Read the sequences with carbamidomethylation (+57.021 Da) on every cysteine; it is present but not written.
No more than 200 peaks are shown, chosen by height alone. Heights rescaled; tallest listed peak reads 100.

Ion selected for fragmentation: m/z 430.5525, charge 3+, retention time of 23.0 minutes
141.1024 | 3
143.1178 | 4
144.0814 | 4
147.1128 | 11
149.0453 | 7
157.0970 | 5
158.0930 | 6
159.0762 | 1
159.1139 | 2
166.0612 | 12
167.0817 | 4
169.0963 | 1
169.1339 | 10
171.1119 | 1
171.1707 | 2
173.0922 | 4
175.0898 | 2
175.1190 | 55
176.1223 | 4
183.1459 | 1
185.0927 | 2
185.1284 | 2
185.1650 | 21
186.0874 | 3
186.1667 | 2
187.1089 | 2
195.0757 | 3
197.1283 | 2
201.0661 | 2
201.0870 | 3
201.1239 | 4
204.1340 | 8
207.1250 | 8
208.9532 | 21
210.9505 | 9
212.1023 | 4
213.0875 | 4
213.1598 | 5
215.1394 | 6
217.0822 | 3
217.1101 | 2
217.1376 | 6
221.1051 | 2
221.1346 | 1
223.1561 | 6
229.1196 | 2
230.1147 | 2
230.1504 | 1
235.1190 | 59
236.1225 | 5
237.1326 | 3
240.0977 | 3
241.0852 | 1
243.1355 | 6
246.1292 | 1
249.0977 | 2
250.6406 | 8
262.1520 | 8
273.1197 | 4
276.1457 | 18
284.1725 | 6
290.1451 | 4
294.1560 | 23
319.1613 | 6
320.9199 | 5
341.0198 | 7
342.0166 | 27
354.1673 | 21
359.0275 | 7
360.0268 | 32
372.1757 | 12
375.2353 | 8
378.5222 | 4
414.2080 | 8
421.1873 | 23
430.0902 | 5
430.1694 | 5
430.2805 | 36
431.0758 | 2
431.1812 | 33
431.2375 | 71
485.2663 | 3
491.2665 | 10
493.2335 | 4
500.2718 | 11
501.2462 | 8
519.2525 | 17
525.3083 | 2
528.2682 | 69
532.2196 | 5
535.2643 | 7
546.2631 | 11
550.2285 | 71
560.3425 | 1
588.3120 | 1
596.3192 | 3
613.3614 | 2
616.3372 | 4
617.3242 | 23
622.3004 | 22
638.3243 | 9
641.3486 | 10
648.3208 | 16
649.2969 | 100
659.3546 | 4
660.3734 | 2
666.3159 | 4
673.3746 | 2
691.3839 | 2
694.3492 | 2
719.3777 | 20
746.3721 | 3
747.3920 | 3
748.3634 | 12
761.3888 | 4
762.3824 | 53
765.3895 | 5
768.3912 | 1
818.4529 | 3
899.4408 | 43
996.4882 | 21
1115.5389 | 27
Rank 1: GVHPHIVEMDR (prob. 99%)
Elemental formula: C55H88N18O16S | Calculated monoisotopic mass: 1288.6346 Da | Matched intensity: 50% | Cleavages seen: 9 of 10
Identified fragments:
- 157.0970: b2
- 158.0930: y1-NH3
- 175.1190: y1
- 176.1223: y1 13C
- 185.1650: int IV-CO
- 186.1667: int IV-CO 13C
- 201.1239: int VE-CO
- 207.1250: int HP-CO
- 213.1598: int IV
- 229.1196: int VE
- 235.1190: int HP
- 236.1225: int HP 13C
- 237.1326: int VH
- 273.1197: y2-NH3
- 276.1457: b3-H2O
- 290.1451: y2
- 294.1560: b3
- 372.1757: int HPH
- 378.5222: y9^3
- 421.1873: y3
- 500.2718: a5
- 528.2682: b5
- 532.2196: y4-H2O
- 550.2285: y4
- 613.3614: a6
- 641.3486: b6
- 649.2969: y5
- 762.3824: y6
- 899.4408: y7
- 996.4882: y8
- 1115.5389: b10
Likely also present: RSTSSFSCLSR (3+), giving y2 262.1520, y3 375.2353, b5 519.2525, y4 535.2643, y5 622.3004, b6 666.3159

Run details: Taxon: Homo sapiens. Experimental condition: material: laser-microdissected glomeruli (FFPE kidney biopsy); clinical group: C3 glomerulonephritis. The proteins underwent trypsin digestion.